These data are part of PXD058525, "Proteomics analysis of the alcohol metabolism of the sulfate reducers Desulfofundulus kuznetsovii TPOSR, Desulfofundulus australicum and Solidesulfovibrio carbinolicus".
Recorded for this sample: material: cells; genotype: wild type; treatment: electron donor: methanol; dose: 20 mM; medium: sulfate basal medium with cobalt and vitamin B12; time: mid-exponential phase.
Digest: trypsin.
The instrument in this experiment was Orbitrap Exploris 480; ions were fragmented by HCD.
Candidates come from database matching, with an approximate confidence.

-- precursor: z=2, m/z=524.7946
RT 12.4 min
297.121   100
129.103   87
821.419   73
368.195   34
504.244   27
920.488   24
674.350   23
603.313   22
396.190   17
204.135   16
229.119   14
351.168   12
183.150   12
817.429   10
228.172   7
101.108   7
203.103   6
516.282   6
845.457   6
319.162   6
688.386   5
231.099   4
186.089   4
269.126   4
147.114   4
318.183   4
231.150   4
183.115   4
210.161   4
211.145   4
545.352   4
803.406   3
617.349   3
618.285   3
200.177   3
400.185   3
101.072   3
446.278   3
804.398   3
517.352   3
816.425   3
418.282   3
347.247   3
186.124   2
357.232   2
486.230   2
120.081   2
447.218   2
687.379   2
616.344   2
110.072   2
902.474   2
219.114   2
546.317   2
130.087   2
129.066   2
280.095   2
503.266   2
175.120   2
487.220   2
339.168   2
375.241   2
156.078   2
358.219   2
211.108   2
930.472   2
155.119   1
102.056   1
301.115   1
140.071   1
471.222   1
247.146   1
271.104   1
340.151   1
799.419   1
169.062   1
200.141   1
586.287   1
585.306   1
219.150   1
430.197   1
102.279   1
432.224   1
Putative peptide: KVFAVGQDGK (confident, 99%)
Explained intensity: 58%
Source protein: Ferredoxin (C3Y92_08650, A0A4P6HMS7)
Residues: 44-53
Measured neutral mass: 1047.575 Da
Marked peaks: 101.072: Imm-Q, 101.108: a1, 120.081: Imm-F, 129.103: y1-H2O, 130.087: y1-NH3, 147.114: y1, 186.089: int. GQ, 186.124: y2-H2O, 200.177: a2, 204.135: y2, 210.161: b2-H2O, 211.145: b2-NH3, 219.114: int. FA, 219.150: int. VF-CO, 228.172: b2, 247.146: int. VF, 301.115: int. GQD, 318.183: int. VFA, 319.162: y3, 347.247: a3, 357.232: b3-H2O, 375.241: b3, 400.185: int. VGQD, 418.282: a4, 430.197: y4-NH3, 446.278: b4, 447.218: y4, 486.230: y5-H2O, 487.220: y5-NH3, 504.244: y5, 516.282: prec-NH3^2, 517.352: a5, 545.352: b5, 585.306: y6-H2O, 586.287: y6-NH3, 603.313: y6, 674.350: y7, 803.406: y8-H2O, 804.398: y8-NH3, 821.419: y8, 845.457: b8, 902.474: b9, 920.488: y9